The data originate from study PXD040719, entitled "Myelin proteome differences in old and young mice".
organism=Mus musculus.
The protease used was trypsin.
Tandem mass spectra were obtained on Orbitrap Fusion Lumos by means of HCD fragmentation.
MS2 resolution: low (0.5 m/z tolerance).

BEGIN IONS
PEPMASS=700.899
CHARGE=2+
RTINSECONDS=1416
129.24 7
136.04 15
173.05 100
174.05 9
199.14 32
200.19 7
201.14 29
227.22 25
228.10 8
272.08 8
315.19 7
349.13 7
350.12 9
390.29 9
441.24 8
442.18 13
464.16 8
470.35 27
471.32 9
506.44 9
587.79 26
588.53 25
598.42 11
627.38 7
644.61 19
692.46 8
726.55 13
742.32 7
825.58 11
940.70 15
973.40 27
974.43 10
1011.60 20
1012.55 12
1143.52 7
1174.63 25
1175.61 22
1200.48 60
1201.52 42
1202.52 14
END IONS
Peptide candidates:
  LLYADVQKPTPR | 0.99
Theoretical neutral mass: 1399.7823 Da
Explained intensity: 41%
Protein's organism: Mus musculus
Measured neutral mass: 1399.783 Da
Order taken from the database: P9-T10, P11-R12
Annotated peaks: 136.04 Y immonium; 199.14 a2; 227.22 b2; 272.08 y2; 390.29 b3; 470.35 y4; 471.32 y4 isotope; 587.79 y10++; 598.42 y5; 644.61 y11++; 726.55 y6; 825.58 y7; 940.70 y8; 1011.60 y9; 1012.55 y9 isotope; 1174.63 y10; 1175.61 y10 isotope